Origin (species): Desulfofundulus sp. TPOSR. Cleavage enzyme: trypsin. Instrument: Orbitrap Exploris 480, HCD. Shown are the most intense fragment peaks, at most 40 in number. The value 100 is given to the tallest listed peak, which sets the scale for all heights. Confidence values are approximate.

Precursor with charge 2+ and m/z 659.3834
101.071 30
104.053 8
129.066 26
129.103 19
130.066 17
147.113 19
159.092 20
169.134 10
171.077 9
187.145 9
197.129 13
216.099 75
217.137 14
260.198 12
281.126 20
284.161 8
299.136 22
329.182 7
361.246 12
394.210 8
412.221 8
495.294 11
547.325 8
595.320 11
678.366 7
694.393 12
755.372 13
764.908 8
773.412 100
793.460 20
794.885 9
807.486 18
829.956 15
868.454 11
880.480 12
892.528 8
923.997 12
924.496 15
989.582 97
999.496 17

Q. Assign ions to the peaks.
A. 595.320 is y5; 694.393 is y6 +V; 793.460 is y7 +V; 892.528 is y8 +V; 989.582 is y9 +P; 495.294 is y9++; 216.099 is b2 +TN; 329.182 is b3 +I

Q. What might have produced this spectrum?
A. TNIPVVVLSYGR
ID confidence: near certain, 99%

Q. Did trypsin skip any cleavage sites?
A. No.

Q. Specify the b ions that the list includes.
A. b2 and b3.